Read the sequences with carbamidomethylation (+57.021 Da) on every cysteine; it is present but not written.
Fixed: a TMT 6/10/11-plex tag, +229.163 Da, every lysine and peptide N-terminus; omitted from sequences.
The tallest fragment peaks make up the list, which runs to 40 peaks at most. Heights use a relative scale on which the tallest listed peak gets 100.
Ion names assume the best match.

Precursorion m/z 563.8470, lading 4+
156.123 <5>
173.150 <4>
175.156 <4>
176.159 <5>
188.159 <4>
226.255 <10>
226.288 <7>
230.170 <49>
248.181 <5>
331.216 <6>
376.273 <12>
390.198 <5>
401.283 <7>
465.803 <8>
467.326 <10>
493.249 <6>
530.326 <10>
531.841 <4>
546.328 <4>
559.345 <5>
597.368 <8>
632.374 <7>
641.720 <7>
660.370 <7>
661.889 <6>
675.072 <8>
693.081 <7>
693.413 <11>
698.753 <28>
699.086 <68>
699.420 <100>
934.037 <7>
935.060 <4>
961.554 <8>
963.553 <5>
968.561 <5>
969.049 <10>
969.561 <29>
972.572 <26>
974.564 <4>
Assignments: 376.273 -> y1 +K, 467.326 -> y4^2+ +SLK, 531.841 -> y5^2+ +E, 597.368 -> y6^2+ +M, 661.889 -> y7^2+ +E, 331.216 -> b1 +T, 401.283 -> b3^2+ +LK, 465.803 -> b4^2+ +E, 530.326 -> b5^2+ +E, 660.370 -> b7^2+ +ME, 559.345 -> prec-H2O^4+, 230.170 -> cleaved tag
Top candidate: TLKEEMESLKK
Conf.: 0.99
PTMs: only the fixed ones
Elemental formula: C89[13C]16H182N18[15N]4O28S
Monoisotopic mass: 2251.3633 Da
Error: -1.9 ppm
Bonds covered: 7 of 10
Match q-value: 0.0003
Protein match: CTTNBP2 N-terminal-like protein (CTTNBP2NL, Q9P2B4)
Location: 262-272
Order not fixed by the main ion series: L2-K3, S8-K10

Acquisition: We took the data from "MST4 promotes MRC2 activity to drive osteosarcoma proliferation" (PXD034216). Species: Homo sapiens. Sample details: strain: SaOS-2; material: osteosarcoma cells; tmt mix: MST4 overexpression and empty vector control, three replicates each. The digesting enzyme was trypsin. The measurements used Orbitrap Fusion as the mass spectrometer and HCD for fragmentation.